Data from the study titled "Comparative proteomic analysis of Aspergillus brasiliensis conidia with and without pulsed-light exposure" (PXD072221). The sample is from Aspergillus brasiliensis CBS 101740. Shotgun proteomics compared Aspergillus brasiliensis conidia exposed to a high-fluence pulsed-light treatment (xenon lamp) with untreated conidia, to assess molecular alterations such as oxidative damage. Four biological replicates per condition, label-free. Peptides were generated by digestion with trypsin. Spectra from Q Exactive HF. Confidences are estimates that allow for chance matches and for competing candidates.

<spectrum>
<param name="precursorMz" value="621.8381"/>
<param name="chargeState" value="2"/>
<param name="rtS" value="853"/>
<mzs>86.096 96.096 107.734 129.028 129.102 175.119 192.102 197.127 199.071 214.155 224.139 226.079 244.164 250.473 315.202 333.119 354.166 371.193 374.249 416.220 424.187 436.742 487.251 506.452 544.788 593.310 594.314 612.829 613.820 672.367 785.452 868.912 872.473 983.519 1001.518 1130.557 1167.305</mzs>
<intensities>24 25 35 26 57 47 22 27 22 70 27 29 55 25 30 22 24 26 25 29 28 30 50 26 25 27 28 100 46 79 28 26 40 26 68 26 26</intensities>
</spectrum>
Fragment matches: 244.16 is y2, 315.20 is y3, 487.25 is y5, 672.37 is y7, 785.45 is y8, 872.47 is y9, 436.74 is y9(2+), 1001.52 is y10, 371.19 is b3, 129.10 is y1-H2O, 983.52 is y10-H2O, 224.14 is b2-H2O, 354.17 is b3-NH3, 214.16 is a2, 612.83 is prec-H2O(2+), 86.10 is imm L/I
Best candidate: QLESLGKGDAPK
Chance of being right: 99%
Modified residues: none | Precursor mass error: +0.1 ppm | Share of listed intensity explained: 55% | Cleavages seen: 7 of 11 | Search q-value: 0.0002 | Protein match: DUF6987 domain-containing protein (ASPBRDRAFT_130294, A0A1L9UDQ2) | Residues: 10-21 | Protein's organism: Aspergillus brasiliensis | Residues the ladder does not order: Q1-L2, G6-K7, G8-D9, P11-K12